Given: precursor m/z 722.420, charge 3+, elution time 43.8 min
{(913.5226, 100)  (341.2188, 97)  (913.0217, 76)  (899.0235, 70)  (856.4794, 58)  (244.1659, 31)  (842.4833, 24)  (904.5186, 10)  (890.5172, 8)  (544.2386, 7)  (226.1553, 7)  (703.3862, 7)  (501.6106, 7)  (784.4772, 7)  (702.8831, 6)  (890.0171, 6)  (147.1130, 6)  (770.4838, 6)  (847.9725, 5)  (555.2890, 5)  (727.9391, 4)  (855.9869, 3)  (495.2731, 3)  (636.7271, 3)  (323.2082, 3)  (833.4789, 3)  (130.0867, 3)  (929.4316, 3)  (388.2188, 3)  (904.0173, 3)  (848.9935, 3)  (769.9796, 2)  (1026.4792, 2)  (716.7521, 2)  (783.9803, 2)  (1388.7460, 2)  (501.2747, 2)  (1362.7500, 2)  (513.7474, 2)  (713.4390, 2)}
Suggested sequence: EEERPKPSRPVVPPLIPPK
Confidence: 90%
Theoretical neutral mass: 2164.2368 Da | Intensity explained: 70% | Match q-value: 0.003 | Source protein: Troponin T, slow skeletal muscle (Tnnt1, O88346) | Taxon: Mus musculus | Measured neutral mass: 2164.238 Da | Order taken from the database: E1-R4, P5-R9, P10-V12, P13-L15
Explained peaks:
913.5226  b16^2 M+1
341.2188  y3
913.0217  b16^2
856.4794  b15^2
244.1659  y2
544.2386  b4
226.1553  y2-18
703.3862  b12^2 M+1
702.8831  b12^2
147.1130  y1
847.9725  b15-17^2
555.2890  b9^2
323.2082  y3-18
130.0867  y1-17
904.0173  b16-18^2
716.7521  precursor-17^3

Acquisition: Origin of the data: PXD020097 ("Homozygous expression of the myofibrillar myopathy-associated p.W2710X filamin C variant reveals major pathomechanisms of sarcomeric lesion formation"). The sample was prepared from Mus musculus. Experimental condition: material: soleus muscle fiber sarcoplasm, laser-microdissected; extract: tryptic digest. Proteins were subjected to digestion with trypsin. Data acquired on Q Exactive.